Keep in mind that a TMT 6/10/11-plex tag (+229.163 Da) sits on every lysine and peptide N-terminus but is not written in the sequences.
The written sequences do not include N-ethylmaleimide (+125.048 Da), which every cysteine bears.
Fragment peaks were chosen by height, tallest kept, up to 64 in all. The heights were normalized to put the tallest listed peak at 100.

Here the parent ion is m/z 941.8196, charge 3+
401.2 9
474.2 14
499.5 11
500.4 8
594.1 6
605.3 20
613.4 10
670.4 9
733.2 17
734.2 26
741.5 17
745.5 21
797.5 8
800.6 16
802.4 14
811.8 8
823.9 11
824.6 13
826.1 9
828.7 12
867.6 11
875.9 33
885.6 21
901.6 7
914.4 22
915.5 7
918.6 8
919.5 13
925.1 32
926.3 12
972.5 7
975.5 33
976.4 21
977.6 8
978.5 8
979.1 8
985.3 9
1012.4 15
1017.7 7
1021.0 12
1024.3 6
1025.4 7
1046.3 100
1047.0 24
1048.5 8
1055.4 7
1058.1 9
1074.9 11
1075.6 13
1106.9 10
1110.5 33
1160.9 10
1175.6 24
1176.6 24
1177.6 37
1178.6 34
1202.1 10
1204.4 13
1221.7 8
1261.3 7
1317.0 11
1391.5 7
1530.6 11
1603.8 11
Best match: SSWPLTFEPSAGIFVGNAGAMGLER
How sure: 99%
PTMs: only the fixed ones
Elemental formula: C125[13C]4H196N31[15N]O37S
Calculated monoisotopic mass: 2822.4264 Da
Error: +3.7 ppm
Intensity explained: 50%
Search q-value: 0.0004
From protein: Collagen alpha-1(XV) chain (Col15a1, O35206)
Neutral mass: 2822.437 Da
Labelled peaks:
- 474.2: y4
- 605.3: y5
- 733.2: y7
- 745.5: b12 2+
- 802.4: b13 2+
- 823.9: y17 2+
- 875.9: b14 2+
- 901.6: b6
- 918.6: y9
- 925.1: b15 2+
- 975.5: y10
- 976.4: y10 M+1
- 1012.4: y20 2+
- 1046.3: b18 2+
- 1048.5: b7
- 1110.5: b20 2+
- 1175.6: b21 2+
- 1177.6: b8
- 1178.6: b8 M+1
- 1221.7: y12
- 1391.5: y14

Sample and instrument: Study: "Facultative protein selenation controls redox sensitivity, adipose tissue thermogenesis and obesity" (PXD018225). Organism of origin: Mus musculus. Proteolytic enzyme: trypsin. Acquisition: CID on LTQ Orbitrap Velos. Fragment m/z values are accurate only to about 0.5.